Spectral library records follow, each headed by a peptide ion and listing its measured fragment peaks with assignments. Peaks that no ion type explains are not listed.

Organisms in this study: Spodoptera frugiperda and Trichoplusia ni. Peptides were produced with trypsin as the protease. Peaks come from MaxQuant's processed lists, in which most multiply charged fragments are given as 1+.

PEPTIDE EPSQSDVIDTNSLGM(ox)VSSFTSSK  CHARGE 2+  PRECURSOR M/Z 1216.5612
199.107 (185) (a2)
209.092 (289) (b2-H2O)
216.098 (816) (internal-SQ)
234.145 (247) (y2)
295.140 (192) (internal-PSQ-H2O)
296.122 (183) (b3-H2O)
313.150 (461) (internal-PSQ)
321.176 (387) (y3)
418.157 (340) (internal-SQSD)
422.225 (469) (y4)
424.182 (841) (b4-H2O)
511.215 (525) (b5-H2O)
569.295 (294) (y5)
626.241 (999) (b6-H2O)
656.325 (438) (y6)
725.310 (423) (b7-H2O)
743.355 (881) (y7)
842.422 (343) (y8)
982.482 (541) (y10-CH4SO)
1046.482 (421) (y10)
1182.599 (230) (y12-CH4SO)
1246.596 (214) (y12)
1296.636 (173) (y13-CH4SO)
1360.647 (187) (y13)
1397.681 (237) (y14-CH4SO)
1461.683 (251) (y14)
1512.722 (225) (y15-CH4SO)
1513.714 (239) (y15-CH4SO isotope)
1576.709 (455) (y15)
1625.803 (287) (y16-CH4SO)
1689.797 (280) (y16)
P(correct): 0.99

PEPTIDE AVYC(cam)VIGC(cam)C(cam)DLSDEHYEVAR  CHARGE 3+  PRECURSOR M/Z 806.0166
133.043 (318) (immonium C(cam))
136.076 (999) (immonium Y)
143.118 (499) (a2)
171.113 (309) (b2)
175.119 (262) (y1)
218.059 (147) (internal-GC(cam))
232.111 (290) (internal-C(cam)V-CO)
246.156 (187) (y2)
260.106 (243) (internal-C(cam)V)
324.101 (462) (internal-YC(cam))
345.225 (180) (y3)
423.170 (251) (internal-VYC(cam))
474.268 (219) (y4)
637.331 (286) (y5)
774.389 (298) (y6)
903.432 (297) (y7)
1018.460 (228) (y8)
1105.490 (627) (y9)
1218.575 (328) (y10)
1333.602 (230) (y11)
1493.630 (330) (y12)
1710.682 (554) (y14)
1823.767 (158) (y15)
P(correct): 0.99

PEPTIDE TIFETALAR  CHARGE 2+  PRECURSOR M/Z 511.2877
120.081 (356) (immonium F)
157.133 (32) (internal-AL-CO)
158.092 (27) (y1-NH3)
175.119 (168) (y1)
185.129 (27) (internal-AL)
187.144 (999) (a2)
197.128 (20) (b2-H2O)
215.139 (151) (b2)
229.132 (21) (y2-NH3)
246.156 (24) (y2)
249.123 (73) (internal-FE-CO)
277.118 (61) (internal-FE)
342.213 (29) (y3-NH3)
359.240 (26) (y3)
430.277 (53) (y4)
531.325 (235) (y5)
642.356 (38) (y6-H2O)
660.367 (154) (y6)
789.418 (38) (y7-H2O)
807.435 (642) (y7)
P(correct): 0.99